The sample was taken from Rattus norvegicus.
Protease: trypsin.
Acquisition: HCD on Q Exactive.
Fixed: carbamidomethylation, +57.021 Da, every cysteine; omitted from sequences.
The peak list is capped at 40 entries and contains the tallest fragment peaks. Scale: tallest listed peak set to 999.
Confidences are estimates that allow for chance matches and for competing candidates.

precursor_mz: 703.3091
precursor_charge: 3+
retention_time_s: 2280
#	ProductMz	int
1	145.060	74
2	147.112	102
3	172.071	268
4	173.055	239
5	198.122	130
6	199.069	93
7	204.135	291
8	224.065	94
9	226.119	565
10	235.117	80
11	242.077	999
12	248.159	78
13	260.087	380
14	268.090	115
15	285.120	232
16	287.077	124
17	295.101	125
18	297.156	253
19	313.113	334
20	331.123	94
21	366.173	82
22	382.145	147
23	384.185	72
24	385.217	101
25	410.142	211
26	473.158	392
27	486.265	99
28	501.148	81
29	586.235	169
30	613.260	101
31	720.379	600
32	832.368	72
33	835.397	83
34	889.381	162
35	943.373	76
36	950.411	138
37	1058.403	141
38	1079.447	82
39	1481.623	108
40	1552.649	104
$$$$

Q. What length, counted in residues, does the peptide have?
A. Residues: 20.

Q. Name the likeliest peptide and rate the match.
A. GDSAPQASSDLEDDPHTHTK
Confidence in the match: 0.99
Competing matches: none

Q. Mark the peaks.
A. 242.077: b3-H2O; 720.379: y6; 226.119: internal PQ; 260.087: b3; 313.113: b4-H2O; 297.156: internal APQ; 173.055: b2; 950.411: y8; 198.122: internal PQ-CO; 1481.623: y13; 147.112: y1; 385.217: y3; 486.265: y4; 331.123: b4; 835.397: y7; 235.117: internal PH; 248.159: y2; 145.060: a2; 832.368: y15-NH3 2+; 384.185: internal SAPQ

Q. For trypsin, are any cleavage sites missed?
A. Missed cleavages: none.